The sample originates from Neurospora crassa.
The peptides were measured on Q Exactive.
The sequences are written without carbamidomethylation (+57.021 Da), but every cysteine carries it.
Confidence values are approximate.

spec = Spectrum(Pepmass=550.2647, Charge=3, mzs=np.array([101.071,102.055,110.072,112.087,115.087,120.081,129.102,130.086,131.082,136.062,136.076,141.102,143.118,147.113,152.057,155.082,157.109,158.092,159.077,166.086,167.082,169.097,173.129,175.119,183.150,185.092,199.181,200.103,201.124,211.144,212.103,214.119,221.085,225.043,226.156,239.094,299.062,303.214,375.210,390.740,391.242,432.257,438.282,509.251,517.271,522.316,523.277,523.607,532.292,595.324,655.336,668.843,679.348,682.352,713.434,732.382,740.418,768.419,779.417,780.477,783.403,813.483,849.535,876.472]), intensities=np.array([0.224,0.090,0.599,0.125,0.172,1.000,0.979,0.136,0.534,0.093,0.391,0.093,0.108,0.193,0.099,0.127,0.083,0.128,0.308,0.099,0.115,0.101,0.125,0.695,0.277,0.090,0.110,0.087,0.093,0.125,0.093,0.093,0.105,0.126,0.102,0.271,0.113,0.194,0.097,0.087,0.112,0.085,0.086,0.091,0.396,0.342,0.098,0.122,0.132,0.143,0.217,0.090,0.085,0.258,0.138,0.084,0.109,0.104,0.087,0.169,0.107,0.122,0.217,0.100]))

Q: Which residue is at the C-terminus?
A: Arginine (R).

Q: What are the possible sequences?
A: AFRPGS(ph)GLTSYEKR
Match probability: 98%
Alternative assignments: none close

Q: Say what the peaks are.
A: 102.055 = imm(E) | 112.087 = imm(R-NH3) | 120.081 = imm(F) | 136.076 = imm(Y) | 157.109 = y1-H2O | 158.092 = y1-NH3 | 175.119 = y1 | 303.214 = y2 | 375.210 = b3 | 432.257 = y3 | 595.324 = y4 | 655.336 = b7-H3PO4 | 682.352 = y5 | 768.419 = b8-H3PO4 | 783.403 = y6

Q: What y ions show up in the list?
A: y1, y2, y3, y4, y5 and y6.

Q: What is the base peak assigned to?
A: At m/z 120.081 the ion is imm(F), which denotes the immonium ion of phenylalanine.

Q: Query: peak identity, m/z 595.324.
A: m/z 595.324 corresponds to y4, i.e. the last 4 residues (YEKR), charge 1+.